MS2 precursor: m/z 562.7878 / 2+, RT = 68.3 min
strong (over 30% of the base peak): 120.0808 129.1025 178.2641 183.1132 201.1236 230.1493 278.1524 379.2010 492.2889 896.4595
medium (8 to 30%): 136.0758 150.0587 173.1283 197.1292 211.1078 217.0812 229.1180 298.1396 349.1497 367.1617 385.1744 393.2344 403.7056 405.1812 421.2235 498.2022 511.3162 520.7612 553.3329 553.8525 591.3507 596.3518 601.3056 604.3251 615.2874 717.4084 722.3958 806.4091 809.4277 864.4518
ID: EVSSMVLTKM [99%]
Chemical formula: C47H85N11O16S2 | Calculated mass: 1123.5617 Da | Intensity explained: 52% | Bonds covered: 8 of 9 | From protein: Heat shock cognate 71 kDa protein (HSPA8, P11142) | Residues: 118-127
Explained peaks:
- y1, 150.06
- a2, 201.12
- b2-H2O, 211.11
- b2, 229.12
- int. TK, 230.15
- y2, 278.15
- b3-H2O, 298.14
- y3, 379.20
- b4-H2O, 385.17
- int. VSSM, 405.18
- y4, 492.29
- y5, 591.35
- b6-H2O, 615.29
- y6, 722.40
- y7, 809.43
- y8, 896.46

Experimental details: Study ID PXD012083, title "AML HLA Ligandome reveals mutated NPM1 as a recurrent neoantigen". Sample origin: Homo sapiens. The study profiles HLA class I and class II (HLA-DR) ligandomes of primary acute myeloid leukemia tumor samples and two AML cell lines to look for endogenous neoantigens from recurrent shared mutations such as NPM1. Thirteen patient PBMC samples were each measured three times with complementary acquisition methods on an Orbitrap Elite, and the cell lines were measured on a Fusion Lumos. Recorded for this sample: clinical group: acute myeloid leukemia; extract: HLA-bound peptides (immunoprecipitation). Which protease was used? None; the peptides were measured undigested. Dissociation method: HCD.